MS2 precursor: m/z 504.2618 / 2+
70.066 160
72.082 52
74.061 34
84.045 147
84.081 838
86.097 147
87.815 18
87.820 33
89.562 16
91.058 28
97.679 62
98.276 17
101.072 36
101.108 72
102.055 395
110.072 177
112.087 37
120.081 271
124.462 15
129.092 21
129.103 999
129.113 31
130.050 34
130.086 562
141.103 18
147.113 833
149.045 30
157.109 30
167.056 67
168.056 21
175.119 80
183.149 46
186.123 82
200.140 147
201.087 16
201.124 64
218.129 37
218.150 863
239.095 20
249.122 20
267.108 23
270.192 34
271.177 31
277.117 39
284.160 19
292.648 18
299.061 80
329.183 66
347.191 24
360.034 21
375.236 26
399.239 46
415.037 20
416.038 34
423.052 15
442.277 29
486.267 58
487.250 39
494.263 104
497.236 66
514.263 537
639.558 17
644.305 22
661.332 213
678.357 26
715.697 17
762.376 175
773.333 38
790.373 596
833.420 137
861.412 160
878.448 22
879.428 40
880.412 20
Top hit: RLEDFEAK (0.99)
Modified residues: none; Chemical formula: C44H70N12O15; Calculated mass: 1006.5084 Da; Error: +0.7 ppm; Share of listed intensity explained: 82%; Bond coverage: 6 of 7; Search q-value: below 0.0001; Protein's organism: Leishmania tarentolae; Neutral mass: 1006.509 Da; Order not shown by the fragments: R1-L2
Ions assigned: 84.045: E-H2O immonium | 84.081: K-NH3 immonium | 86.097: L/I immonium | 101.108: K immonium | 102.055: E immonium | 112.087: R-NH3 immonium | 120.081: F immonium | 129.103: y1-H2O | 129.113: a1 | 130.086: y1-NH3 | 147.113: y1 | 200.140: y2-H2O | 201.087: int EA | 201.124: y2-NH3 | 218.150: y2 | 249.122: b4-NH3++ | 270.192: b2 | 277.117: int FE | 329.183: y3-H2O | 347.191: y3 | 399.239: b3 | 486.267: a4 | 494.263: y4 | 497.236: b4-NH3 | 514.263: b4 | 644.305: b5-NH3 | 661.332: b5 | 762.376: a6 | 790.373: b6 | 833.420: a7 | 861.412: b7

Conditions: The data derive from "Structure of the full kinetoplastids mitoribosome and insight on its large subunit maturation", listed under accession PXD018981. Species listed for the study: Leishmania tarentolae and Trypanosoma cruzi cruzi. Peptides were generated by digestion with trypsin. The mass spectrometer used was Q Exactive, with HCD as the fragmentation method.